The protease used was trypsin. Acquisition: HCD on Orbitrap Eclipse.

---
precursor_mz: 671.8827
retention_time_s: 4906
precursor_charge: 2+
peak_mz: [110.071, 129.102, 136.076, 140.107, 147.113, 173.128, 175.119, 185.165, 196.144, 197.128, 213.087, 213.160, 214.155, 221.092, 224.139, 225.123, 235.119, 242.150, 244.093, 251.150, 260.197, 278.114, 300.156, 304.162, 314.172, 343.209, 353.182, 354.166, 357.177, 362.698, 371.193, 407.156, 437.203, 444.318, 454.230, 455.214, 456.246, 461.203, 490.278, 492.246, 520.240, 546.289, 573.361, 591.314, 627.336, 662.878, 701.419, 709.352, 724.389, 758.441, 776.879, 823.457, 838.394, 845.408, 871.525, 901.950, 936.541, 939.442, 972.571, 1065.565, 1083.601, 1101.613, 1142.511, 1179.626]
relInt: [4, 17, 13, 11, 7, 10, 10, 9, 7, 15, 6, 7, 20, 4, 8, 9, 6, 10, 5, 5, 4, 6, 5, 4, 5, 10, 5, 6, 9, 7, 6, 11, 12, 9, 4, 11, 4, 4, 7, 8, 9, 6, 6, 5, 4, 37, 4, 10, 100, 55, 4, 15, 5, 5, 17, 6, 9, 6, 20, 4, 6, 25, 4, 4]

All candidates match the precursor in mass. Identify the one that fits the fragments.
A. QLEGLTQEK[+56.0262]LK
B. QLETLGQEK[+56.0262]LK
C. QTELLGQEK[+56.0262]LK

Result: B, QLETLGQEK[+56.0262]LK.

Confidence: good, 90%
Interpreted peaks:
129.102: y1-H2O
147.113: y1
214.155: a2
224.139: b2-H2O
225.123: b2-NH3
242.150: b2
260.197: y2
314.172: int(EK[+56.0262])
353.182: b3-H2O
354.166: b3-NH3
371.193: b3
444.318: y3
454.230: b4-H2O
455.214: b4-NH3
573.361: y4
662.878: prec-H2O++
701.419: y5
758.441: y6
871.525: y7
972.571: y8
1065.565: b9-H2O
1083.601: y9-H2O
1101.613: y9
1179.626: b10-NH3